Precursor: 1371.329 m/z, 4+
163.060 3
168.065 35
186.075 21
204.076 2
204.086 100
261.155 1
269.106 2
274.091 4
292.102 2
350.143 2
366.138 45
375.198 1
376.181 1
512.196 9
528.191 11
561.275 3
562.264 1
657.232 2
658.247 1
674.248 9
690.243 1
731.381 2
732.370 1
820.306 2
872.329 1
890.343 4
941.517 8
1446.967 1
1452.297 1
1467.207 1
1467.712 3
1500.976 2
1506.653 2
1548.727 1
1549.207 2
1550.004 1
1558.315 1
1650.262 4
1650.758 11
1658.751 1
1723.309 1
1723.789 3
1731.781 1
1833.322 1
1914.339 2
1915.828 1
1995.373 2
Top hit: MHYDQSQPPYYN(HexNAc4Hex7Fuc1NeuAc1)VTAM(ox)NVPIAVWNGGK at M+2, probability 0.90
Chemical formula: C230H351N41O108S2
Calculated monoisotopic mass: 5479.2675 Da
Share of listed intensity explained: 84%
Cleavages seen: 7 of 26
Precursor neutral mass: 5481.287 Da (M+2 peak)
Order taken from the database: M1-H2, Y3-Q7, P8-V18, P19-I20, A21-V22, G25-K27
What each peak is: [(168.065, "HexNAc-2H2O"), (186.075, "HexNAc-H2O"), (204.086, "HexNAc"), (261.155, "y3"), (269.106, "b2"), (274.091, "NeuAc-H2O"), (292.102, "NeuAc"), (366.138, "HexHexNAc"), (375.198, "y4"), (512.196, "HexHexNAcFuc"), (528.191, "Hex2HexNAc"), (561.275, "y5"), (657.232, "HexHexNAcNeuAc"), (731.381, "y7"), (872.329, "b7-H2O"), (890.343, "b7"), (941.517, "y9"), (1548.727, "Y0²⁺"), (1650.262, "Y1²⁺"), (1650.758, "Y1²⁺ isotope")]

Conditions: Proteins were cut into peptides with trypsin. The fragmentation method was HCD.